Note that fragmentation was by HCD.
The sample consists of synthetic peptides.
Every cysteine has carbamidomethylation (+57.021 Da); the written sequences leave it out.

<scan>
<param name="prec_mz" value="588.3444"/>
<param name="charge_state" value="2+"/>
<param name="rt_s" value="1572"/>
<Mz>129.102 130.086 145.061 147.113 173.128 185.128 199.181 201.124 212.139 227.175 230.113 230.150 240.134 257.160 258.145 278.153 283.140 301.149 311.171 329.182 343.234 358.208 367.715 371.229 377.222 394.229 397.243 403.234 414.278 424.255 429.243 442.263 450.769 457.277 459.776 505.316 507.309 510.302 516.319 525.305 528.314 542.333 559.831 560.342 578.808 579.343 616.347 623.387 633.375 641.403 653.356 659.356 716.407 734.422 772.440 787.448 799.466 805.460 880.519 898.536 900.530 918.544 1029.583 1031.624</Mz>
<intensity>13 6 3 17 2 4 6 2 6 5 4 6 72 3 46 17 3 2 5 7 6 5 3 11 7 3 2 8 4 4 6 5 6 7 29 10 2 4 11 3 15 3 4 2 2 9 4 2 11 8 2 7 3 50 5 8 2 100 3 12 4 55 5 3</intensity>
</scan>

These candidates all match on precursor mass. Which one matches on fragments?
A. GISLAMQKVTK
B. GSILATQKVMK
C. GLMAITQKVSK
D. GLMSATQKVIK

B
Matching the b and y ions to the spectrum gives 12 for A, 21 for B, 3 for C and 3 for D.

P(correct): 0.99
Interpreted peaks:
- y(1)-H2O+, 129.102
- y(1)-NH3+, 130.086
- b(2)+, 145.061
- y(1)+, 147.113
- int SI-CO, 173.128
- int LA, 185.128
- int IL-CO, 199.181
- int SI, 201.124
- int IL, 227.175
- int TQ, 230.113
- a(3)+, 230.150
- b(3)-H2O+, 240.134
- int QK, 257.160
- b(3)+, 258.145
- y(2)+, 278.153
- int ATQ-H2O, 283.140
- int ATQ, 301.149
- a(4)+, 343.234
- int TQK, 358.208
- y(6)++, 367.715
- b(4)+, 371.229
- y(3)+, 377.222
- y(7)-H2O++, 394.229
- y(7)++, 403.234
- b(5)-H2O+, 424.255
- int ATQK, 429.243
- b(5)+, 442.263
- y(8)-H2O++, 450.769
- int TQKV, 457.277
- y(8)++, 459.776
- y(4)+, 505.316
- y(9)-H2O++, 507.309
- y(9)++, 516.319
- b(6)-H2O+, 525.305
- y(10)++, 559.831
- precursor-H2O++, 579.343
- y(5)-NH3+, 616.347
- y(5)+, 633.375
- b(7)-H2O+, 653.356
- y(6)-H2O+, 716.407
- y(6)+, 734.422
- y(7)-H2O+, 787.448
- b(8)+, 799.466
- y(7)+, 805.460
- b(9)-H2O+, 880.519
- b(9)+, 898.536
- y(8)-H2O+, 900.530
- y(8)+, 918.544
- b(10)+, 1029.583
- y(9)+, 1031.624